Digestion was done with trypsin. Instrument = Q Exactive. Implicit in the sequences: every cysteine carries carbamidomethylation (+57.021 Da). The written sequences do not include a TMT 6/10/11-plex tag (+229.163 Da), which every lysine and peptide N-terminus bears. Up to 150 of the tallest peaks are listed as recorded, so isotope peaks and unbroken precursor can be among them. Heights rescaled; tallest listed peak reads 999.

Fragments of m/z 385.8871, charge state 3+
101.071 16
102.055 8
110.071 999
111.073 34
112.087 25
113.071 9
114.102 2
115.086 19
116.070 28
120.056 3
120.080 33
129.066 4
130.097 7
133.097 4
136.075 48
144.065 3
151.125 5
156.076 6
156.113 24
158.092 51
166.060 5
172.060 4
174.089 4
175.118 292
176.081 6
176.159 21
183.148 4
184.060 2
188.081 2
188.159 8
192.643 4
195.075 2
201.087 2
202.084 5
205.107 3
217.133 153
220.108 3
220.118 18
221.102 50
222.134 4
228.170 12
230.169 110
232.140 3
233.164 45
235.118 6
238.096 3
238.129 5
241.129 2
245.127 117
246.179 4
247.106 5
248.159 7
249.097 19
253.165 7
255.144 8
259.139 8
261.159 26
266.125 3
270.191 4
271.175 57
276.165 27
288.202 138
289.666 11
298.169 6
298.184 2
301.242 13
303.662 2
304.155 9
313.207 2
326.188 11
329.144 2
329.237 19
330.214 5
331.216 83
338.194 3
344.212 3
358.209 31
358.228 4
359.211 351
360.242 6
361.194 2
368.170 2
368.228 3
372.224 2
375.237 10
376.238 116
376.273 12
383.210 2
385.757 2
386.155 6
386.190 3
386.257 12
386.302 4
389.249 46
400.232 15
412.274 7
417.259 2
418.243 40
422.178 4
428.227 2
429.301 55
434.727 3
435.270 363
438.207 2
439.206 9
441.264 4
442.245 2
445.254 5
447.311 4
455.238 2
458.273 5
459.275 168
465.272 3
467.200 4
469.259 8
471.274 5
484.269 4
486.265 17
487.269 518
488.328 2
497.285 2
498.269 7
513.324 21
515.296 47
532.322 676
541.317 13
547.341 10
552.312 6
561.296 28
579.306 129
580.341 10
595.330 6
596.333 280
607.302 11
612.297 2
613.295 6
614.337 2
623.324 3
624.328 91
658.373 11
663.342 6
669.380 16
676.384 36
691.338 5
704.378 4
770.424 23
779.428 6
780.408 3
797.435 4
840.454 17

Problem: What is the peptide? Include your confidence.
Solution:
  EQHPFLR - 0.99

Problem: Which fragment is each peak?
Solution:
- 175.118: y1
- 288.202: y2
- 435.270: y3
- 532.322: y4
- 669.380: y5
- 797.435: y6
- 359.211: b1
- 487.269: b2
- 624.328: b3
- 361.194: b4^2
- 434.727: b5^2
- 158.092: y1-17
- 270.191: y2-18
- 271.175: y2-17
- 417.259: y3-18
- 418.243: y3-17
- 515.296: y4-17
- 780.408: y6-17
- 469.259: b2-18
- 607.302: b3-17
- 303.662: b3-18^2
- 304.155: b3-17^2
- 331.216: a1
- 459.275: a2
- 596.333: a3
- 217.133: internal PF-28
- 233.164: internal FL-28
- 235.118: internal HP
- 238.129: internal QH-28
- 245.127: internal PF
- 261.159: internal FL
- 266.125: internal QH
- 358.209: internal PFL
- 101.071: imm. Q
- 102.055: imm. E
- 110.071: imm. H
- 112.087: imm. R-17
- 120.080: imm. F
- 230.169: cleaved tag
- 111.073: imm. H isotope

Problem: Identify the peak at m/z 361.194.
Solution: m/z: 361.194 | Ion: b4^2 | Description: the first 4 residues (EQHP), charge 2+

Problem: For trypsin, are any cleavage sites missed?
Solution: Count: 0.

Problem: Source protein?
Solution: Mitochondrial carrier protein (NEMVEDRAFT_v1g128500, A7SR69), residues 97 to 103.

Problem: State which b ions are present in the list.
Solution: b1, b2, b3, b4 and b5.